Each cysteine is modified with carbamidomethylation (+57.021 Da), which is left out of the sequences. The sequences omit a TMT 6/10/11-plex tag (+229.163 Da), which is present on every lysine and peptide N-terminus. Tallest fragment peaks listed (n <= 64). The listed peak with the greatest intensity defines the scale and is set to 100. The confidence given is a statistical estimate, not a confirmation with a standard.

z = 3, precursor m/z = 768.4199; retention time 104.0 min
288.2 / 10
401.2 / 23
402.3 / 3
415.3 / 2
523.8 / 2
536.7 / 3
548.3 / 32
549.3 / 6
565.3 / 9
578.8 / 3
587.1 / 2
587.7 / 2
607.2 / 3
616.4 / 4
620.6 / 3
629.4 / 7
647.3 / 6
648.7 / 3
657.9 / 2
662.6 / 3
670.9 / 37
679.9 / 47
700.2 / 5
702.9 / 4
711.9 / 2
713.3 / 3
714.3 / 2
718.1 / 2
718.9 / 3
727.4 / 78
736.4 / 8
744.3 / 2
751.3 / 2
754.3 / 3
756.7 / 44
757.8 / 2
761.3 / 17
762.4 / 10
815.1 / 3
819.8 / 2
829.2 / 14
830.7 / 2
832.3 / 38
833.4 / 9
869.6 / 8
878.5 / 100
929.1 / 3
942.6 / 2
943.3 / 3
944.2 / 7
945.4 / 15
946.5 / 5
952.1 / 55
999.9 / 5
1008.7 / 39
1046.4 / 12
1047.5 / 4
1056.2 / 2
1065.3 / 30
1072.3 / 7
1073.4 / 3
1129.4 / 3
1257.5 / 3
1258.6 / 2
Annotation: 288.2 [y2 +LR]; 401.2 [y3 +I]; 548.3 [y4 +F]; 647.3 [y5 +V]; 761.3 [y6 +N]; 832.3 [y7 +A]; 945.4 [y8 +L]; 1046.4 [y9 +T]; 523.8 [y9++]; 616.4 [y11++ +GQ]; 700.2 [b4]; 829.2 [b5 +E]; 944.2 [b6 +D]; 1072.3 [b7 +Q]; 1129.4 [b8 +G]; 565.3 [b8++]; 1257.5 [b9 +Q]; 679.9 [b10++ +T]; 736.4 [b11++ +L]; 878.5 [b14++ +ANV]; 952.1 [b15++ +F]; 1008.7 [b16++ +I]; 1065.3 [b17++ +L]; 670.9 [b10-H2O++]; 727.4 [b11-H2O++]; 869.6 [b14-H2O++]; 402.3 [y3 isotope]; 549.3 [y4 isotope]; 833.4 [y7 isotope]; 946.5 [y8 isotope]; 1047.5 [y9 isotope]; 1073.4 [b7 isotope]; 1258.6 [b9 isotope]
Matches:
#1 VEELEDQGQTLANVFILR [very strong, 99%]
Formula: C99[13C]4H168N25[15N]O33
Calculated monoisotopic mass: 2302.2372 Da
Precursor mass error: +0.3 ppm
Backbone bonds with an ion: 14 of 17
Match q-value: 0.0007
Source protein: Ephexin-1 (Ngef, Q8CHT1)
Taxon: Mus musculus
Precursor neutral mass: 2302.238 Da

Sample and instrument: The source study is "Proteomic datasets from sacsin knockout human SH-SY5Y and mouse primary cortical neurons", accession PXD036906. Sample organism: Mus musculus. Protease: trypsin. Fragmentation used: CID. MS2 resolution: low (0.5 m/z tolerance).